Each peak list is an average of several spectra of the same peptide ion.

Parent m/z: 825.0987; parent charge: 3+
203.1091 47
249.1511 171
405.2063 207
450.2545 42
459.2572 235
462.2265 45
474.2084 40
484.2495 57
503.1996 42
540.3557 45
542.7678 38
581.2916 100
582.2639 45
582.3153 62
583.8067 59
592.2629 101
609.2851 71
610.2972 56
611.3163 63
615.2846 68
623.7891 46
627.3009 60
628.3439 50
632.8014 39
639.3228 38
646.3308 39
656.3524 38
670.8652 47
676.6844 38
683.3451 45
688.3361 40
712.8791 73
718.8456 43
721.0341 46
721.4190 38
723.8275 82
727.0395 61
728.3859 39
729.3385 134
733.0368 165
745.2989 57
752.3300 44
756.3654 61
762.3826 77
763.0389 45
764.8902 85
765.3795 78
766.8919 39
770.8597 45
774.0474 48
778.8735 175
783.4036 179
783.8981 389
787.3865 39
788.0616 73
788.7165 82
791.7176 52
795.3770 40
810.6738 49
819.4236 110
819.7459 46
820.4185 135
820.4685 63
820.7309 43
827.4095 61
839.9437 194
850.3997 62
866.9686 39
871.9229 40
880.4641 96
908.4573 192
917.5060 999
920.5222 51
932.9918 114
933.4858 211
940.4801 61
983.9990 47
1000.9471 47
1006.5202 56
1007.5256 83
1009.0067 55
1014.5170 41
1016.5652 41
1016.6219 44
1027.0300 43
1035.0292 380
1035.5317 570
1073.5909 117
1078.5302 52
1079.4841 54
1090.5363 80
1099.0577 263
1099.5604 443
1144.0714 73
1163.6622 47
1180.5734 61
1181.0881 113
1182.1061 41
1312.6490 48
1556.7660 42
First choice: LYQGFWLPEHWVPGTIVFQR (confident)
Mods: none | Calculated monoisotopic mass: 2472.2743 Da | Bond coverage: 10 of 19 | Stretches of unproven order: P8-W11, G14-R20
Annotation: a2 249.1511; b3 405.2063; y8^2+ 459.2572; b4 462.2265; a5 581.2916; b5-NH3 592.2629; b5 609.2851; b5 13C 610.2972; b10-H2O^2+ 627.3009; b11^2+ 729.3385; y18^3+ 733.0368; b12^2+ 778.8735; y13^2+ 783.4036; y19^3+ 787.3865; b6 795.3770; p-NH3^3+ 819.4236; p-NH3^3+ 13C 819.7459; y7 820.4685; b13^2+ 827.4095; y14^2+ 839.9437; a7 880.4641; b7 908.4573; y8 917.5060; y15^2+ 932.9918; y15^2+ 13C 933.4858; y16^2+ 1006.5202; y9 1016.5652; y17^2+ 1035.0292; y17^2+ 13C 1035.5317; y18-NH3^2+ 1090.5363; y18^2+ 1099.0577; y18^2+ 13C 1099.5604; y19^2+ 1180.5734; y19^2+ 13C 1181.0881; b12 1556.7660

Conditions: This one is from Zea mays. Fragmented using CID.